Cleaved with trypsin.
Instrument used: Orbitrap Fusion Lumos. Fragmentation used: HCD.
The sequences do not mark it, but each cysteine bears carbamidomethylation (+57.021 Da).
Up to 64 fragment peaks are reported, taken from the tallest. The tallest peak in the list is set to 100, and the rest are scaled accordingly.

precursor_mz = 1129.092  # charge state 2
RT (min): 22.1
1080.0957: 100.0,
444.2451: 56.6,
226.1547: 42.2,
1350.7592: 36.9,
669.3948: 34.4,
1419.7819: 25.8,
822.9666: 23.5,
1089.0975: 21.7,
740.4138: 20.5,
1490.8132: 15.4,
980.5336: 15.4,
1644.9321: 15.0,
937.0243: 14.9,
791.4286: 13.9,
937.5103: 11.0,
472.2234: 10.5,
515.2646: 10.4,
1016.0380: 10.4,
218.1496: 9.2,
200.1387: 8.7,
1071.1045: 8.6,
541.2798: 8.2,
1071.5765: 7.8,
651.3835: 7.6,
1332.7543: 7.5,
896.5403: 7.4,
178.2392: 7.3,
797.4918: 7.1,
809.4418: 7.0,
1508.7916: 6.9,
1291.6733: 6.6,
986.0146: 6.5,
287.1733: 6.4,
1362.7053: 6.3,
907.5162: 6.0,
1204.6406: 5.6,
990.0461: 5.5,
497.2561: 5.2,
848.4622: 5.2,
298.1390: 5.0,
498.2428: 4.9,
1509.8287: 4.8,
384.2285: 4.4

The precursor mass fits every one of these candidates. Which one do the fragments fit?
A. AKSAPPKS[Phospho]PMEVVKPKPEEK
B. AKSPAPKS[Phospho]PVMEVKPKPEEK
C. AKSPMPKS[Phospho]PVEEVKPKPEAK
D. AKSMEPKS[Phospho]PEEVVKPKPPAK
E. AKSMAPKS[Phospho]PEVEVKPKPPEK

Answer: C
Per candidate, the matched b and y ions number 3 for A, 4 for B, 12 for C, 4 for D and 3 for E.

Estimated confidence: secure, 99%
Marked peaks:
200.1387  b_2
218.1496  y_2
226.1547  internal-PK
287.1733  b_3
298.1390  internal-PEA
384.2285  b_4
444.2451  y_4
497.2561  b_5-H2O
498.2428  b_5-NH3
515.2646  b_5
651.3835  y_6-H2O
669.3948  y_6
740.4138  b_7
797.4918  y_7
809.4418  b_8-H3PO4
822.9666  y_15-H3PO4^2
896.5403  y_8
937.0243  y_17-H3PO4^2
980.5336  y_18-H3PO4^2
986.0146  y_17^2
1080.0957  parent-H3PO4^2
1332.7543  y_12-H2O
1350.7592  y_12
1362.7053  b_13-H3PO4
1419.7819  y_13-H3PO4
1490.8132  b_14-H3PO4
1644.9321  y_15-H3PO4